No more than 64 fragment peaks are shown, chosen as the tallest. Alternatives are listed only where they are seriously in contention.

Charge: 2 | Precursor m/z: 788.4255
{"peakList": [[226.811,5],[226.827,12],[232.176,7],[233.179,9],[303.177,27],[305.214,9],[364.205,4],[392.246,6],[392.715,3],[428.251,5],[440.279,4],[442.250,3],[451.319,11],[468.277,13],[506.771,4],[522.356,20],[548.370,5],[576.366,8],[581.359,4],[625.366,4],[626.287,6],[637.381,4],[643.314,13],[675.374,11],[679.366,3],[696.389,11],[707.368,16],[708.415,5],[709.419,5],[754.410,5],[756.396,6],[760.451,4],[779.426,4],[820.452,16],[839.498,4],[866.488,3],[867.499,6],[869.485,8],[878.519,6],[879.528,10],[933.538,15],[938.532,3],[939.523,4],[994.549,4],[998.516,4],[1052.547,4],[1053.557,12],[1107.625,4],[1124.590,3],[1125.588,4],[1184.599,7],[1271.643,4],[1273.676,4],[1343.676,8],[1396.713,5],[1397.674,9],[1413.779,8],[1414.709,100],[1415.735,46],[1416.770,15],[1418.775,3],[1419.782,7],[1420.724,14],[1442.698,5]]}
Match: [TMTpro]-SWEILPQDAGR
Confidence: firm
Other possibilities: n/a
Elemental formula: C64[13C]7H111N17[15N]2O21; Theoretical neutral mass: 1574.8377 Da; Mass error: -0.8 ppm; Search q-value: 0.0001; From protein: Uncharacterized protein (Bd2035, Q6MLH5); Position in protein: 61-71; Protein's organism: Bdellovibrio bacteriovorus; Residues whose order the peaks leave open: P6-D8, A9-R11
Ions assigned: 303.177 -> y3; 820.452 -> b4; 707.368 -> b3; 933.538 -> b5; 643.314 -> y6; 305.214 -> whole tag; 869.485 -> y8; 1184.599 -> y10; 756.396 -> y7; 392.246 -> b1; 626.287 -> y6-NH3; 1273.676 -> b8; 998.516 -> y9; 779.426 -> parent-H2O++; 679.366 -> a3

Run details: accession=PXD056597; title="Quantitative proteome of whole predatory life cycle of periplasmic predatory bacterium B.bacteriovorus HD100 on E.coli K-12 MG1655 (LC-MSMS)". This one is from Bdellovibrio bacteriovorus HD100. Digestion enzyme: trypsin. Measured on Orbitrap Fusion Lumos.